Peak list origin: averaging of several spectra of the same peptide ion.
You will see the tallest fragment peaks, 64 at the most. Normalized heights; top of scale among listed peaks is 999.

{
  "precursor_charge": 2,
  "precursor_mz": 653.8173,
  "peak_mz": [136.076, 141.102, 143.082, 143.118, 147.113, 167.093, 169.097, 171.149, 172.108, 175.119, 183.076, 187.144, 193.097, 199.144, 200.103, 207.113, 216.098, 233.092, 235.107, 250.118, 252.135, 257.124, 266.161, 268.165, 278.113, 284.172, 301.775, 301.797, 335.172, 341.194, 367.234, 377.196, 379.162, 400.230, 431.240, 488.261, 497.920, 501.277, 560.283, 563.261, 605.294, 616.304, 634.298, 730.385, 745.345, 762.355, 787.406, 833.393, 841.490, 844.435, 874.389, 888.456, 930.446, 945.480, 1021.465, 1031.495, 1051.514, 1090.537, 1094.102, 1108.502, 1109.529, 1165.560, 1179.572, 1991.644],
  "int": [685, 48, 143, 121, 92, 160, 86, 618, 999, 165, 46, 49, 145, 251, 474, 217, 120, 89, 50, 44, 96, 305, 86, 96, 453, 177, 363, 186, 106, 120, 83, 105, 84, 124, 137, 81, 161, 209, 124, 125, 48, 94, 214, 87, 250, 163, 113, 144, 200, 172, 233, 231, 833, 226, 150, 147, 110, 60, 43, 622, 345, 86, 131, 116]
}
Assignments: 175.119 (y1 +R) | 400.230 (y3 +PQ) | 501.277 (y4 +T) | 616.304 (y5 +D) | 745.345 (y6 +E) | 874.389 (y7 +E) | 1021.465 (y8 +F) | 199.144 (b2 +VV) | 268.165 (b3-H2O) | 171.149 (a2)
Call: VVSFEEDTPQR (confident)
Monoisotopic mass: 1305.6201 Da
Matched intensity: 17%
Bonds covered: 8 of 10
Protein match: Bifunctional protein HldE (hldE, P76658)
Order not shown by the fragments: P9-Q10

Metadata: Source organism: Escherichia coli. Dissociation method: HCD.